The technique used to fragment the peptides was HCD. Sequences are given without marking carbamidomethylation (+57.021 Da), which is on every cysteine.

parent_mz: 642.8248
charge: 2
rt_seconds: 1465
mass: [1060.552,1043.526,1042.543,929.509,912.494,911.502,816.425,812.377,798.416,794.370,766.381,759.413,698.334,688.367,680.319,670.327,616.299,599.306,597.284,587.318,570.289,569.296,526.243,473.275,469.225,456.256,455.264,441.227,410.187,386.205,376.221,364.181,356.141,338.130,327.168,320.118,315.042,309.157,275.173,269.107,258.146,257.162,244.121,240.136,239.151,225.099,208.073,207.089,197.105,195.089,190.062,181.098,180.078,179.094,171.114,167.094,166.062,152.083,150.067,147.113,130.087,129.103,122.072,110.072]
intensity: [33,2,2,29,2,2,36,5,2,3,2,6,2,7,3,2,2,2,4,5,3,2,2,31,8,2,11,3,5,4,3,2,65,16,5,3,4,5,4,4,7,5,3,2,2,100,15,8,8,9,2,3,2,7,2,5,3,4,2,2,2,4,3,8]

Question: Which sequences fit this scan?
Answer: SHMLGATNPTQK [high, 99%]

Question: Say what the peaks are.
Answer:
110.072	imm H
129.103	y1-18
130.087	y1-17
147.113	y1
171.114	int LG
197.105	a2
207.089	b2-18
225.099	b2
257.162	y2-18
258.146	y2-17
269.107	int HM
275.173	y2
309.157	int PTQ-18
327.168	int PTQ
338.130	b3-18
356.141	b3
376.221	y3
441.227	a4
455.264	y4-18
456.256	y9-18^2
469.225	b4
473.275	y4
526.243	b5
570.289	y5-17
587.318	y5
597.284	b6
599.306	y11^2
680.319	b7-18
688.367	y6
698.334	b7
794.370	b8-18
798.416	y8-18
812.377	b8
816.425	y8
911.502	y9-18
929.509	y9
1042.543	y10-18
1043.526	y10-17
1060.552	y10

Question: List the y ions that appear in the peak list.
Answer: y1, y2, y3, y4, y5, y6, y8, y9, y10 and y11.